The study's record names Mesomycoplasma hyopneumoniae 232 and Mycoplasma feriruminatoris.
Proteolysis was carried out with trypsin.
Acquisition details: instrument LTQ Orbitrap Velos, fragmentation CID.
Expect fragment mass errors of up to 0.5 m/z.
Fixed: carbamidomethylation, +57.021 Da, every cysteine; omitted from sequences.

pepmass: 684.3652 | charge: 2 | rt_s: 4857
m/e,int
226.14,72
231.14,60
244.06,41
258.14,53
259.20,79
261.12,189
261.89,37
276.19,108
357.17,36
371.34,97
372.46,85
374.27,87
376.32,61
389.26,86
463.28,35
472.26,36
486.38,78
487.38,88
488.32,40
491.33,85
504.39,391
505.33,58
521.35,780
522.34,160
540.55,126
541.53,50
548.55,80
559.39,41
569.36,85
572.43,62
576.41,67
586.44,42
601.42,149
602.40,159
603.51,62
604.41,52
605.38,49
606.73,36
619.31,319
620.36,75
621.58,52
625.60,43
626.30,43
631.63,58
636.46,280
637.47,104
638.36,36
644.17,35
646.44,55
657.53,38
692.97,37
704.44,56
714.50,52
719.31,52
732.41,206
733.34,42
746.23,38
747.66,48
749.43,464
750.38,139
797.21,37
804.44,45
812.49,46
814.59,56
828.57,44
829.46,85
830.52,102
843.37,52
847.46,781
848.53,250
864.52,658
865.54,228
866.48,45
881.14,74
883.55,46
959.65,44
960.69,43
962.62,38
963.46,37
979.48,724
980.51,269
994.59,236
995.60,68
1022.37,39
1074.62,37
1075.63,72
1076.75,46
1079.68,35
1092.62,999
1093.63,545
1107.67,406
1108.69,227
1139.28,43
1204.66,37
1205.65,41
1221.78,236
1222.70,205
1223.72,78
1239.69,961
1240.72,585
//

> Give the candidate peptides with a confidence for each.
KFIDDIDFLNK (secure)

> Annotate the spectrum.
b_2-H2O = 258.14, b_2-NH3 = 259.20, y_2 = 261.12, b_2 = 276.19, b_3-H2O = 371.34, y_3 = 374.27, b_3 = 389.26, b_4-H2O = 486.38, b_4-NH3 = 487.38, b_4 = 504.39, b_4 M+1 = 505.33, y_4 = 521.35, y_4 M+1 = 522.34, b_5-H2O = 601.42, b_5-NH3 or b_10-H2O++ = 602.40, b_5 = 619.31, y_5 = 636.46, y_5 M+1 = 637.47, a_6 = 704.44, b_6-H2O = 714.50, b_6 = 732.41, b_6 M+1 = 733.34, y_6 = 749.43, y_6 M+1 = 750.38, b_7-H2O = 829.46, b_7-NH3 = 830.52, b_7 = 847.46, b_7 M+1 = 848.53, y_7 = 864.52, y_7 M+1 = 865.54, y_8 = 979.48, y_8 M+1 = 980.51, b_8 = 994.59, b_8 M+1 = 995.60, y_9-H2O = 1074.62, y_9-NH3 = 1075.63, y_9-NH3 M+1 = 1076.75, a_9 = 1079.68, y_9 = 1092.62, y_9 M+1 = 1093.63, b_9 = 1107.67, b_9 M+1 = 1108.69, b_10-NH3 = 1204.66, b_10 = 1221.78, y_10 = 1239.69, y_10 M+1 = 1240.72

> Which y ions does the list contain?
y2, y3, y4, y5, y6, y7, y8, y9 and y10.

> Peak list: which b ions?
b2, b3, b4, b5, b6, b7, b8, b9 and b10.

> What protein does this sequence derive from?
Phosphoglycerate kinase (pgk, Q7WZ28, Mesomycoplasma hyopneumoniae), residues 9 to 19.